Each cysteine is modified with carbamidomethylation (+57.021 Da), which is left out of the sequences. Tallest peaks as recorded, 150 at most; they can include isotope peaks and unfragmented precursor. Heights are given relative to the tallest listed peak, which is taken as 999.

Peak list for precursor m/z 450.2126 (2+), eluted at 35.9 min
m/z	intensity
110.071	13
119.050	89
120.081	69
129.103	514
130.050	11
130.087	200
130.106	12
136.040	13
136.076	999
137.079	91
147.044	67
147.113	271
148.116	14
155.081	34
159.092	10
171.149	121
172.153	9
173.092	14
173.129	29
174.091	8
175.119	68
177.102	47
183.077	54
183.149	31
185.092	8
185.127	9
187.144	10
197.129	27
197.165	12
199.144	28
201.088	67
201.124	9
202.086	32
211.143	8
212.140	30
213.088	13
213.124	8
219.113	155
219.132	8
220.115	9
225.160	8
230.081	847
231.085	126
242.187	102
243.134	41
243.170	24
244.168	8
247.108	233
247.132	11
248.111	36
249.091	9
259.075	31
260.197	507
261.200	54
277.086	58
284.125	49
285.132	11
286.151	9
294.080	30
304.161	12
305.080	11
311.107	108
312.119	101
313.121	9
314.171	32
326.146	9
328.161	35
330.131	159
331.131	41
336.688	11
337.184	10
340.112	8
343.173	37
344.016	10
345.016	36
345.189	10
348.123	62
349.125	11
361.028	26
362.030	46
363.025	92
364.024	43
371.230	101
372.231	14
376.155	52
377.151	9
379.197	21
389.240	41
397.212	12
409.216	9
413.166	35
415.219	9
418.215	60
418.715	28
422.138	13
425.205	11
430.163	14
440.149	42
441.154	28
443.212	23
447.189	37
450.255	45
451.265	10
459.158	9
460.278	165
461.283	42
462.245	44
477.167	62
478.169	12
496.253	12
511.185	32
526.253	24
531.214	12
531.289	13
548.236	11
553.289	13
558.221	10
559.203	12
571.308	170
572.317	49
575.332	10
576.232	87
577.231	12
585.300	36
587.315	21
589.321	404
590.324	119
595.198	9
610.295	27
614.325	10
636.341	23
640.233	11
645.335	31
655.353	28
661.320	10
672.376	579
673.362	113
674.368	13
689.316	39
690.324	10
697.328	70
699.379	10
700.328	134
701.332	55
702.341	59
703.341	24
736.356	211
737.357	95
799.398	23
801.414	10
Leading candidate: YM(+15.99)EAELK (0.99)
Monoisotopic mass: 898.4106 Da; Intensity explained: 55%; Source protein: Homologous-pairing protein 2 homolog (PSMC3IP, Q9P2W1); Position in protein: 109-115; Organism: Homo sapiens; Measured neutral mass: 898.411 Da; Order not shown by the fragments: none
Assigned peaks:
  129.103 y1-H2O
  130.087 y1-NH3
  130.106 y1-H2O 13C
  136.076 imm Y
  137.079 imm Y 13C
  147.113 y1
  148.116 y1 13C
  242.187 y2-H2O
  243.170 y2-NH3
  247.108 b2-CH4SO
  248.111 b2-CH4SO 13C
  260.197 y2
  261.200 y2 13C
  311.107 b2
  312.119 internal EAE-H2O
  313.121 internal EAE-H2O 13C
  314.171 internal AEL
  330.131 internal EAE
  331.131 internal EAE 13C
  348.123 internal M(+15.99)EA
  349.125 internal M(+15.99)EA 13C
  371.230 y3-H2O
  372.231 y3-H2O 13C
  389.240 y3
  418.215 precursor-CH4SO 2+
  418.715 precursor-CH4SO 2+ 13C
  422.138 b3-H2O
  440.149 b3
  443.212 internal EAEL
  447.189 b4-CH4SO
  460.278 y4
  461.283 y4 13C
  477.167 internal M(+15.99)EAE
  478.169 internal M(+15.99)EAE 13C
  511.185 b4
  571.308 y5-H2O
  572.317 y5-H2O 13C
  576.232 b5-CH4SO
  577.231 b5-CH4SO 13C
  589.321 y5
  590.324 y5 13C
  640.233 b5
  689.316 b6-CH4SO
  690.324 b6-CH4SO 13C
  736.356 y6
  737.357 y6 13C

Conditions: Organism(s): Homo sapiens. The protease here was trypsin. The peptide ions were fragmented by HCD.